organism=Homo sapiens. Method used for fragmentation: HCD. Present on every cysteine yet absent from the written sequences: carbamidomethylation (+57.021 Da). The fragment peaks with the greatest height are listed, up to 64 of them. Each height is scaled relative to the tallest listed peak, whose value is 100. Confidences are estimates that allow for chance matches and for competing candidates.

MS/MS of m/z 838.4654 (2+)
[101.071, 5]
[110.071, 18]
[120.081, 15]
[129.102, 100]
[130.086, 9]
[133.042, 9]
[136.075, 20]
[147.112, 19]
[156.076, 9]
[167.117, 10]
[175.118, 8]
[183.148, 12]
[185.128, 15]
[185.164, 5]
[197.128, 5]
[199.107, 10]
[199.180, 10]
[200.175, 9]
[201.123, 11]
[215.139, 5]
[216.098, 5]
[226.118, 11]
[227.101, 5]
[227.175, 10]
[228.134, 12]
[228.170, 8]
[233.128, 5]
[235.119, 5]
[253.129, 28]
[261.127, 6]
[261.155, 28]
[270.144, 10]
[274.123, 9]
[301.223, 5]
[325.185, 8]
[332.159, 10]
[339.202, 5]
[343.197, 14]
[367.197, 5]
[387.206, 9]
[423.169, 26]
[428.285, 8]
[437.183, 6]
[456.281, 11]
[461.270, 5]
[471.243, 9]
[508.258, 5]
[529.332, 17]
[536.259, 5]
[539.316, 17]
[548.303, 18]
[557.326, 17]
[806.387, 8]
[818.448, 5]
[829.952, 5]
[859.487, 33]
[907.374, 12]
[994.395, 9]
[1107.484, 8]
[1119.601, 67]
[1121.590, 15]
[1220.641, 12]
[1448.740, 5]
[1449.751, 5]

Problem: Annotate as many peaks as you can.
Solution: [(147.112, "y1+"), (261.155, "y2+"), (461.270, "y4+"), (548.303, "y5+"), (859.487, "y8+"), (1119.601, "y10+"), (1220.641, "y11+"), (228.170, "b2+"), (343.197, "b3+"), (456.281, "b4+"), (557.326, "b5+"), (129.102, "y1-H2O+"), (130.086, "y1-NH3+"), (325.185, "b3-H2O+"), (539.316, "b5-H2O+"), (200.175, "a2+"), (428.285, "a4+"), (529.332, "a5+"), (829.952, "prec-NH3++"), (136.075, "Imm-Y")]

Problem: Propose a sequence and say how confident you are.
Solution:
* KVDLTPYPTISSINK: 99%